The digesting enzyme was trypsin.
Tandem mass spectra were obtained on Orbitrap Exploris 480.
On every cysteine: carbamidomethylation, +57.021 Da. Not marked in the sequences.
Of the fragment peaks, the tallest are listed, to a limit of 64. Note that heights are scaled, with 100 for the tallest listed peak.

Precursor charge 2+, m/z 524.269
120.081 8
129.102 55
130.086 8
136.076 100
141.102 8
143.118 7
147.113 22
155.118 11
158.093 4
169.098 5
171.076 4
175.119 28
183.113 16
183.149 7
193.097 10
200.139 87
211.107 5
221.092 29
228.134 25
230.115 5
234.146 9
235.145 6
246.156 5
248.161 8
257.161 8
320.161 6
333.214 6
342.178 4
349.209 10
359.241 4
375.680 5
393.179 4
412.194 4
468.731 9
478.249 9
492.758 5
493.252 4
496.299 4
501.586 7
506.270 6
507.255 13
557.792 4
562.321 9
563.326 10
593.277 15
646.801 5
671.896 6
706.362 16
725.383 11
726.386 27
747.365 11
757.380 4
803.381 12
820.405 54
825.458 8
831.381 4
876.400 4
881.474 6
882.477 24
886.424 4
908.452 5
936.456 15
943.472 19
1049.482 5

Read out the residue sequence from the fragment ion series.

Taking the precursor at m/z 524.269 with its charge of 2+, we get a neutral mass of 1046.523 Da.

y ions in order from the C-terminus, measured from water plus a proton (19.018):
y1 147.113: +128.095 = K
y2 248.161: +101.048 = T
y3 349.209: +101.048 = T
y4 478.249: +129.040 = E
y5 593.277: +115.028 = D
y6 706.362: +113.085 = L/I
y7 820.405: +114.043 = N
Remainder from the last y ion to MH+: 227.13 = a gap that may be A + R, or L/I + N, or Q + V (this step gives no order)

Starting from a proton (1.007), the b series reads from the N-terminus:
b2 228.134: +227.127 = a gap that may be A + R, or L/I + N, or Q + V (this step gives no order)
b3 342.178: +114.044 = N

The steps fix (227.127 Da)NLDETTK, where a mass stands for residues that they leave open. Any L could be I.

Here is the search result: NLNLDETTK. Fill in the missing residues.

The gap of 227.127 is NL, calculated 227.127.
The whole peptide comes to 1046.524 Da, against 1046.523 measured.

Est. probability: 0.99
Interpreted peaks: {"129.102": "y1-H2O", "130.086": "y1-NH3", "147.113": "y1", "200.139": "a2", "211.107": "b2-NH3", "228.134": "b2", "248.161": "y2", "342.178": "b3", "349.209": "y3", "478.249": "y4", "593.277": "y5", "706.362": "y6", "803.381": "y7-NH3", "820.405": "y7"}
Looks chimeric with: APIDKYETCHLAR, 3+, precursor 525.26. Ions: b2 169.098, y1 175.119, y2 246.156, y3 359.241, y4 496.299, y6 757.380, y7 886.424, y8 1049.482